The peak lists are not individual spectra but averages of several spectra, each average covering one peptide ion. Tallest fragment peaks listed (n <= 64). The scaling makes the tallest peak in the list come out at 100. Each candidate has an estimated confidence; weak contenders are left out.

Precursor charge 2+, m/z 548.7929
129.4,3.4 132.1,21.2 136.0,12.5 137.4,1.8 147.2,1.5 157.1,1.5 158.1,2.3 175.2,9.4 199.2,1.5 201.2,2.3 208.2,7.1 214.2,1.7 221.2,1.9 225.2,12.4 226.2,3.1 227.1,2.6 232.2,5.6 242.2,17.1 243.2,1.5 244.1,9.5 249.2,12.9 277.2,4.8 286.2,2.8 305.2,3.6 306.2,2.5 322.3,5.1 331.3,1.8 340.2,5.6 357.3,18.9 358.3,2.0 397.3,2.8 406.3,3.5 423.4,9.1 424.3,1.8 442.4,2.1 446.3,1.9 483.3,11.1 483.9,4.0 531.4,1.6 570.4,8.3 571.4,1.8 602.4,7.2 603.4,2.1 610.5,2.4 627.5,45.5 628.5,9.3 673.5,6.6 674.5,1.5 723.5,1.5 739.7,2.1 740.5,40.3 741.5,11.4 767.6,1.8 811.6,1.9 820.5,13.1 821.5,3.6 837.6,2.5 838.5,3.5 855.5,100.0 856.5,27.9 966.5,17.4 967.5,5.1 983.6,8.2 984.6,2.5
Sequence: LQDLGFTFR [firm, 99%]
Modifications: none; Matched intensity: 71%; Bond coverage: 8 of 8; Source protein: Dihydroflavonol 4-reductase (A1, P51108); Order taken from the database: none
Identified fragments:
158.1 → y1-NH3
175.2 → y1
214.2 → a2
225.2 → b2-NH3
242.2 → b2
322.3 → y2
340.2 → b3-NH3
357.3 → b3
358.3 → b3 13C
406.3 → y3-NH3
423.4 → y3
424.3 → y3 13C
442.4 → a4
483.3 → y8-H2O++
570.4 → y4
571.4 → y4 13C
627.5 → y5
628.5 → y5 13C
740.5 → y6
741.5 → y6 13C
837.6 → y7-H2O
838.5 → y7-NH3
855.5 → y7
856.5 → y7 13C
966.5 → y8-NH3
967.5 → y8-NH3 13C
983.6 → y8
984.6 → y8 13C

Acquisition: Organism of origin: Zea mays. Frag. method: HCD. Fragment masses are of low resolution, good to about 0.5 m/z.